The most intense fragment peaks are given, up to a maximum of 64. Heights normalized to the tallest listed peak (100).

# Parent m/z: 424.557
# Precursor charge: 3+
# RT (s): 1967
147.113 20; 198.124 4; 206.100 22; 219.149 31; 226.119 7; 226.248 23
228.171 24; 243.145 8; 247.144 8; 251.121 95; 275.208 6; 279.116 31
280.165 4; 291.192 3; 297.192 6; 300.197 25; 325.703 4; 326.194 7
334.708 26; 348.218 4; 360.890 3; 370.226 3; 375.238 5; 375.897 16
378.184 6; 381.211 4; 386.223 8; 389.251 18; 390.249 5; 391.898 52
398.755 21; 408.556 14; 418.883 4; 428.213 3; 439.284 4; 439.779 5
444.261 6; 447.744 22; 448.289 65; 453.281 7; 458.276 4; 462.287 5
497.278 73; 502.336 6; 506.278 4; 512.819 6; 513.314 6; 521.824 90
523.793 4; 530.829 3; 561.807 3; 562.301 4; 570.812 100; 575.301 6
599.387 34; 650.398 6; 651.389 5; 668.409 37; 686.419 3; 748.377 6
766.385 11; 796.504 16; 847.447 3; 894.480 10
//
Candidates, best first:
1. MFVKS[Phospho]PLNKK	almost certain, 99%
Chemical formula: C55H95N14O16PS
Explained intensity: 81%
Bond coverage: 9 of 9
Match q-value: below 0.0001
Precursor neutral mass: 1270.649 Da
Stretches of unproven order: none
Peaks accounted for:
  147.11 y1
  219.15 internal FV-CO
  228.17 internal VK
  243.15 internal NK
  247.14 internal FV
  251.12 a2
  275.21 y2
  279.12 b2
  300.20 y5++
  334.71 y6-H3PO4++
  375.24 internal FVK
  378.18 b3
  389.25 y3
  391.90 precursor-H3PO4+++
  398.76 y7-H3PO4++
  418.88 precursor-NH3+++
  447.74 y7++
  448.29 y8-H3PO4++
  453.28 internal PLNK
  497.28 y8++
  502.34 y4
  506.28 b4
  521.82 y9-H3PO4++
  561.81 y9-H2O++
  562.30 y9-NH3++
  570.81 y9++
  575.30 b5-H3PO4
  599.39 y5
  668.41 y6-H3PO4
  748.38 y6-H2O
  766.39 y6
  796.50 y7-H3PO4
  894.48 y7

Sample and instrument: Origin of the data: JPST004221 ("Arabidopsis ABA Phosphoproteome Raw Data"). Sample from Arabidopsis thaliana. Conditions of this sample: strain: Col-0; genotype: wild type; material: shoot; treatment: abscisic acid (ABA); dose: 50 µM; time: 90 min; extract: phosphopeptide enrichment (HAMMOC). Protease used: trypsin. Instrument used: Q Exactive. Fragmentation used: HCD.